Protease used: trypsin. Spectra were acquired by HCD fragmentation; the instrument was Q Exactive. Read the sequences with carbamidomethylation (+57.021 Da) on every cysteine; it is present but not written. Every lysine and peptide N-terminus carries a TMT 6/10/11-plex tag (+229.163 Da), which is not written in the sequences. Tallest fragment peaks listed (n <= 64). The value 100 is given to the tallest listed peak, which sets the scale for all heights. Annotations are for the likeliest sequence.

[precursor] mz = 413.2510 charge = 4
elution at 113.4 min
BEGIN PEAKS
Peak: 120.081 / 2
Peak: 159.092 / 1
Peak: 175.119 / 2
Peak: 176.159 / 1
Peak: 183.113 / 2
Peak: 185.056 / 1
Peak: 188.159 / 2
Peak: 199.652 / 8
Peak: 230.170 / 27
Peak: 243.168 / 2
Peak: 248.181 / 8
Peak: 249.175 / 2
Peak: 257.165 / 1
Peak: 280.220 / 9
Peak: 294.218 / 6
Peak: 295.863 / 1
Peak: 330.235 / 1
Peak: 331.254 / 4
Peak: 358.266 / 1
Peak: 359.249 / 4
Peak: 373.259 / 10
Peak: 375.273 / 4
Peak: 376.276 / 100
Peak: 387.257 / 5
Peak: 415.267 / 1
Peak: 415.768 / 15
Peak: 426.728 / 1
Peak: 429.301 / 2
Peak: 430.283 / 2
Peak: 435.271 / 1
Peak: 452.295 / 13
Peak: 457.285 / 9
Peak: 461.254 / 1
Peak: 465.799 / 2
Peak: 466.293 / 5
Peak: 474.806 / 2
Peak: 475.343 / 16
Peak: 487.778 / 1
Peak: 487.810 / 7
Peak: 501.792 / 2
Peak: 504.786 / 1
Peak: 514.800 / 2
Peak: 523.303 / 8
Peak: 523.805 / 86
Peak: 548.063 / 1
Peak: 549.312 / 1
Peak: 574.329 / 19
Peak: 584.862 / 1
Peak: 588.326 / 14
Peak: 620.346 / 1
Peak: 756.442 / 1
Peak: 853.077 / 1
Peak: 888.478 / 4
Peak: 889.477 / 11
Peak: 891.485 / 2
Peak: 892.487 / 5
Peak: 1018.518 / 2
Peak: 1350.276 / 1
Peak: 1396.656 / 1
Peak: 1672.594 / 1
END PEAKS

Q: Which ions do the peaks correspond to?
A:
  376.276 y1 +K
  475.343 y2 +V
  294.218 b1²⁺ +K
  387.257 b2²⁺ +W
  415.768 b3²⁺ +G
  466.293 b4²⁺ +T
  523.805 b5²⁺ +D
  588.326 b6²⁺ +E
  358.266 y1-H2O
  359.249 y1-NH3
  457.285 b4-H2O²⁺
  514.800 b5-H2O²⁺
  159.092 Imm-W
  230.170 cleaved tag

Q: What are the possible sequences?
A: KWGTDEVK, 99%